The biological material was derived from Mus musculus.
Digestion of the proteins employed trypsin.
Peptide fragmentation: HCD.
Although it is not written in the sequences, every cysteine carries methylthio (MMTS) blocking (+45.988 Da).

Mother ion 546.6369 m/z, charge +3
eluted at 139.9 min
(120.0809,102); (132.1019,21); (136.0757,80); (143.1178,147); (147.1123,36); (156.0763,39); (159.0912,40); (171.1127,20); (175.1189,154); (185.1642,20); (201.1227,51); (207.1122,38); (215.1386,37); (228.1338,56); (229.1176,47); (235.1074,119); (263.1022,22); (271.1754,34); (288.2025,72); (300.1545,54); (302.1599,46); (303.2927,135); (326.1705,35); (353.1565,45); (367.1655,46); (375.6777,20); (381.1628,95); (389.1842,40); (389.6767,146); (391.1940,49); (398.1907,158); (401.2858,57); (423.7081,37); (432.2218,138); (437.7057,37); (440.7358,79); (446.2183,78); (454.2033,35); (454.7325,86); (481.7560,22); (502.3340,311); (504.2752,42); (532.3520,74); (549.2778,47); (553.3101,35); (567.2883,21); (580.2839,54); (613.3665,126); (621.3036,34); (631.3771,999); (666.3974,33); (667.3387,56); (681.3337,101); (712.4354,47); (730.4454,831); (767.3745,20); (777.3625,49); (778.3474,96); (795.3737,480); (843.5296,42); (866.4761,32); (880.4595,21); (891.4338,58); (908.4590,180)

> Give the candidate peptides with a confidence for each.
- TNHTLNNLVETLLR 0.99

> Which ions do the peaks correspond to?
175.1189 y1, 288.2025 y2, 401.2858 y3, 502.3340 y4, 631.3771 y5, 730.4454 y6, 843.5296 y7, 353.1565 b3, 454.2033 b4, 567.2883 b5, 681.3337 b6, 795.3737 b7, 398.1907 b7^2, 908.4590 b8, 454.7325 b8^2, 271.1754 y2-NH3, 613.3665 y5-H2O, 712.4354 y6-H2O, 549.2778 b5-H2O, 777.3625 b7-H2O, 778.3474 b7-NH3, 389.1842 b7-H2O^2, 389.6767 b7-NH3^2, 891.4338 b8-NH3, 446.2183 b8-NH3^2, 667.3387 b12-NH3^2, 767.3745 a7, 880.4595 a8, 201.1227 internal VE-CO, 215.1386 internal TL, 228.1338 internal LN, 229.1176 internal VE

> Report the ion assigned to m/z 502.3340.
The ion y4 accounts for m/z 502.3340: the last 4 residues (TLLR), charge 1+.

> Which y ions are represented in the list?
y1, y2, y3, y4, y5, y6 and y7.

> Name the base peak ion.
The peak at m/z 631.3771 is assigned to y5, which represents the last 5 residues (ETLLR), charge 1+.